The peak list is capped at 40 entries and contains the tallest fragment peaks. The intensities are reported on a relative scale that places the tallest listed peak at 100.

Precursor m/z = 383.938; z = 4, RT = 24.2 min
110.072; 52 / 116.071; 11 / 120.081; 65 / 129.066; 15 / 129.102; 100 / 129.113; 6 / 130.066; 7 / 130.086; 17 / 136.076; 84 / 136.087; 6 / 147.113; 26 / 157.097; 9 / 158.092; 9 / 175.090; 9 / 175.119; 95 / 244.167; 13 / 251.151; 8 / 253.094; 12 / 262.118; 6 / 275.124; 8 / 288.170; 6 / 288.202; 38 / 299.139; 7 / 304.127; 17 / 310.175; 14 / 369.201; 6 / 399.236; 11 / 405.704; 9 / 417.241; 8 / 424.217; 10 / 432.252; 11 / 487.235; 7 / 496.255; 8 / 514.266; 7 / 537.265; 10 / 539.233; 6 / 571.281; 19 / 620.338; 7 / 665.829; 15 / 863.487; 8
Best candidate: MAGSLHDHIFNYK
Certainty: almost certain
Next best: -
Mods: none | Explained intensity: 60% | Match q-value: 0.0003 | Neutral mass: 1531.723 Da
Labelled peaks:
H immonium	110.072
F immonium	120.081
int. AG	129.066
y(1)-18	129.102
y(1)-17	130.086
Y immonium	136.076
y(1)	147.113
a(2)	175.090
int. LH	251.151
int. HD	253.094
int. FN	262.118
b(6)^2+	299.139
y(2)	310.175
y(3)	424.217
y(8)^2+	537.265
y(4)	571.281
y(11)^2+	665.829

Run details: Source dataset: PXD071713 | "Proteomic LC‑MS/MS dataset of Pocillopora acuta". Source species: Pocillopora acuta. Sample details: material: whole larvae (pool of 10); time: stage 4 settler. Digestion of the proteins employed trypsin. Note that the data were acquired on Q Exactive HF with HCD fragmentation.